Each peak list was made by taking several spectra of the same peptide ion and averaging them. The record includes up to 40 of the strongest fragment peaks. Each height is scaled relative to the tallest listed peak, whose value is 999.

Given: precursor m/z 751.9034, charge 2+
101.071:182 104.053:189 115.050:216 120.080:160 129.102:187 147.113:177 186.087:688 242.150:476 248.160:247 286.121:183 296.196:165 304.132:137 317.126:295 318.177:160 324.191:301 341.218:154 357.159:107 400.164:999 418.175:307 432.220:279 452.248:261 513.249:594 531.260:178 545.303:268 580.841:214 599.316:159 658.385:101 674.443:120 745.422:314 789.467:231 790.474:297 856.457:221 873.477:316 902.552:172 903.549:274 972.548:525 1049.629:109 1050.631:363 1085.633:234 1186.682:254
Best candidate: [Carbamyl]-AAMTLVQSLLNGNK (prob. 0.99)
PTMs: carbamylation on the N-terminus
Calculated monoisotopic mass: 1501.7923 Da
Backbone bonds with an ion: 12 of 13
Protein: DnaA initiator-associating protein DiaA (diaA, P66817)
Residues: 30-43
Order taken from the database: G12-N13
Explained peaks: 101.071 imm(Q), 104.053 imm(M), 115.050 b1, 129.102 y1-H2O, 147.113 y1, 186.087 b2, 286.121 int(AMT-H2O), 304.132 int(AMT), 317.126 b3, 318.177 y3, 341.218 int(LVQ), 400.164 b4-H2O, 418.175 b4, 432.220 y4, 513.249 b5-H2O, 531.260 b5, 545.303 y5, 658.385 y6, 745.422 y7, 856.457 y8-NH3, 873.477 y8, 972.548 y9, 1085.633 y10, 1186.682 y11

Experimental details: The sample originates from Escherichia coli. Fragmentation mode: HCD.